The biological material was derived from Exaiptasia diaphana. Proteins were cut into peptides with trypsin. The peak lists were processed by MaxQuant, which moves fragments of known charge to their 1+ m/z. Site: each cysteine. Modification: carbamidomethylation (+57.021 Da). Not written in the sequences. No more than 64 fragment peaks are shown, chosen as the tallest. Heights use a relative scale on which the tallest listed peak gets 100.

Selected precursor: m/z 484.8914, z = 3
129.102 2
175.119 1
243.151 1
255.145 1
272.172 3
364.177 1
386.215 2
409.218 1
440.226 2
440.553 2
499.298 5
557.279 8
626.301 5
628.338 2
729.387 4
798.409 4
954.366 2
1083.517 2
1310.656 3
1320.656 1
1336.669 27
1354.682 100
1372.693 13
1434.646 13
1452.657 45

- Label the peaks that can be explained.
  1452.66 → precursor
557.28 → b4
626.30 → b5-98
499.30 → y4
729.39 → y6
798.41 → y7-98
272.17 → y2
386.22 → y3
954.37 → b7
628.34 → y5
1083.52 → b9-98
175.12 → y1
255.15 → y2-17
364.18 → b6-98^2

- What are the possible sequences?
  ERRDS(+79.97)TEINPR
Confidence in the match: high

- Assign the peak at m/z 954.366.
  The peak at m/z 954.366 comes from b7, that is, the first 7 residues (ERRDSTE), charge 1+.

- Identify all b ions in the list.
  b4 and b7.

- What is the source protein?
  Uncharacterized protein (A0A913YEA8), residues 1320 to 1330.

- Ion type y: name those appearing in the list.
  y1, y2, y3, y4, y5 and y6.